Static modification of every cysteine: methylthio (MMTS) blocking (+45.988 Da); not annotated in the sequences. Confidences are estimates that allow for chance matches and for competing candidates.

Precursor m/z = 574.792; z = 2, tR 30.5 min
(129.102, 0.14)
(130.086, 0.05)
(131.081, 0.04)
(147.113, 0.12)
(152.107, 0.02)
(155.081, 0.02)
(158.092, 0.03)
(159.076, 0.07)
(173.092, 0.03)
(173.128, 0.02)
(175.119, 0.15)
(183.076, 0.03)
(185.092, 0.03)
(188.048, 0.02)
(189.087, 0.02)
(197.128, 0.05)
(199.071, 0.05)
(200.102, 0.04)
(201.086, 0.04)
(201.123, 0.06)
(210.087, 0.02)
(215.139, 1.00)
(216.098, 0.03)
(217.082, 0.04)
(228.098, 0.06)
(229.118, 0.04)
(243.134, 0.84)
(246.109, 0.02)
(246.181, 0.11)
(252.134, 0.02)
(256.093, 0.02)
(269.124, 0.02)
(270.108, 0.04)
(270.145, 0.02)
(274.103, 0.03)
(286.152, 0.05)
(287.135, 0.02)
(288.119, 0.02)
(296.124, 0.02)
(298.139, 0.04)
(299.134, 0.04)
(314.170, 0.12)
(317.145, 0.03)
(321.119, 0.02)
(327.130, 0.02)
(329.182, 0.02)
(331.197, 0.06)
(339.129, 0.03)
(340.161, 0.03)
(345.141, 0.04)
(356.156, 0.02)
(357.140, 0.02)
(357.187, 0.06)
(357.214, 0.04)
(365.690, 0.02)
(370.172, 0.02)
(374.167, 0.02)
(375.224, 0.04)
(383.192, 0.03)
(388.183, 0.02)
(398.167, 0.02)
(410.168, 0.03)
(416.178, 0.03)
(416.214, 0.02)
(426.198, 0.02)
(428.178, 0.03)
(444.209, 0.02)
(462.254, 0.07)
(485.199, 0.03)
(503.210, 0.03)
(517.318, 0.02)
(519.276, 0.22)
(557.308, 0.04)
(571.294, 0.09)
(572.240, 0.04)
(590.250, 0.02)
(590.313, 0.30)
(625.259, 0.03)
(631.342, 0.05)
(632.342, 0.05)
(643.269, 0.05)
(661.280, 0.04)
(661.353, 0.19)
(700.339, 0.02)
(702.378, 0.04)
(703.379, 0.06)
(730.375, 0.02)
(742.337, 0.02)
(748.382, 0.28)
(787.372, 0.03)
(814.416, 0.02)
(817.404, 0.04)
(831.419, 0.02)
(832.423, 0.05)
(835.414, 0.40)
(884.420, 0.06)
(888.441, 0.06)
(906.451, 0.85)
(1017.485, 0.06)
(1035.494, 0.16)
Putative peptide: LEASSAAGSEVK, very high, 99%
PTMs: none | Molecular formula: C47H81N13O20 | Bond coverage: 11 of 11 | Precursor neutral mass: 1147.569 Da | Residues the ladder does not order: none
Fragment assignments:
- y1, 147.113
- y2, 246.181
- y3, 375.224
- y4, 462.254
- y5, 519.276
- y6, 590.313
- y7, 661.353
- y8, 748.382
- y9, 835.414
- y10, 906.451
- y11, 1035.494
- b2, 243.134
- b3, 314.170
- y1-H2O, 129.102
- y1-NH3, 130.086
- y3-H2O, 357.214
- y8-H2O, 730.375
- y8-H2O(2+), 365.690
- y9-H2O, 817.404
- y10-H2O, 888.441
- y11-H2O, 1017.485
- b4-H2O, 383.192
- a2, 215.139
- internal AS-CO, 131.081
- internal AS, 159.076
- internal EA-CO, 173.092
- internal EA-H2O, 183.076
- internal SE-CO, 189.087
- internal SE-H2O, 199.071
- internal AAG, 200.102
- internal EA, 201.086
- internal EV-CO, 201.123
- internal AGS, 216.098
- internal SE, 217.082
- internal ASS-H2O, 228.098
- internal EV, 229.118
- internal ASS, 246.109
- internal GSE-H2O, 256.093
- internal EAS-H2O, 270.108
- internal GSE, 274.103
- internal SAAG, 287.135
- internal EAS, 288.119
- internal ASSA, 317.145
- internal AGSE, 345.141

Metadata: The sample material stems from Marchantia polymorpha. Peptides were generated by digestion with trypsin. Instrument used: Orbitrap Exploris 480. Fragmentation used: HCD.